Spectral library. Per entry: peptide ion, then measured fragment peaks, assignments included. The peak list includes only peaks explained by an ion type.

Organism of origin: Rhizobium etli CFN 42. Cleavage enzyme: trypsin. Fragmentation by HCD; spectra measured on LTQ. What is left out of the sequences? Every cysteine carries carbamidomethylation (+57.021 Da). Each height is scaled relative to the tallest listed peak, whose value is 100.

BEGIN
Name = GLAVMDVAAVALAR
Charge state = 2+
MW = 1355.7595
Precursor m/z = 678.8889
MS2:
mass 143.119 i 35 label a(2)+
mass 171.114 i 50 label b(2)+
mass 175.120 i 13 label y(1)+
mass 242.151 i 89 label b(3)+
mass 313.225 i 14 label a(4)+
mass 341.219 i 13 label b(4)+
mass 346.144 i 6 label internal VMD
mass 430.279 i 12 label y(4)+
mass 529.347 i 11 label y(5)+
mass 600.385 i 22 label y(6)+
mass 671.422 i 53 label y(7)+
mass 770.491 i 29 label y(8)+
mass 885.519 i 61 label y(9)+
mass 1016.559 i 100 label y(10)+
mass 1115.629 i 18 label y(11)+
mass 1186.666 i 9 label y(12)+
END
Certainty: 99%